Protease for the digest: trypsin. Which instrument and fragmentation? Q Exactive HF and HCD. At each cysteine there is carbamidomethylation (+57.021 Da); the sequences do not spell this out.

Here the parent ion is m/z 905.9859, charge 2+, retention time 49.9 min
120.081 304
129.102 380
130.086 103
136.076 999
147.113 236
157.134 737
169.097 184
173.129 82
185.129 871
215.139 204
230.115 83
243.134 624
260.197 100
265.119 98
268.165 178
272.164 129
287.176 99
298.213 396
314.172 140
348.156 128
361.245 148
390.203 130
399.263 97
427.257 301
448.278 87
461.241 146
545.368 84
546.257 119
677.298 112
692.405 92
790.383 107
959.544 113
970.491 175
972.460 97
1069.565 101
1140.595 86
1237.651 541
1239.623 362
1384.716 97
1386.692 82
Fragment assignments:
| m/z | ion |
|---|---|
| 147.113 | y1 |
| 260.197 | y2 |
| 361.245 | y3 |
| 545.368 | y5 |
| 692.405 | y6 |
| 970.491 | y8 |
| 1069.565 | y9 |
| 1140.595 | y10 |
| 1237.651 | y11 |
| 1384.716 | y12 |
| 185.129 | b2 |
| 298.213 | b3 |
| 427.257 | b4 |
| 129.102 | y1-H2O |
| 130.086 | y1-NH3 |
| 157.134 | a2 |
| 399.263 | a4 |
| 169.097 | internal PA |
| 215.139 | internal TI |
| 243.134 | internal IE |
| 268.165 | internal PAV |
| 390.203 | internal IEF |
| 546.257 | internal PAVYD |
| 120.081 | imm(F) |
| 136.076 | imm(Y) |
Top hit: AIIEFPAVYDM(+15.99)LATIK
Chance of being right: 0.99
Precursor mass error: -0.8 ppm
Explained intensity: 80%
Backbone bonds with an ion: 12 of 15
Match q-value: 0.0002
Order not fixed by the main ion series: A1-I2, Y9-D10, L12-A13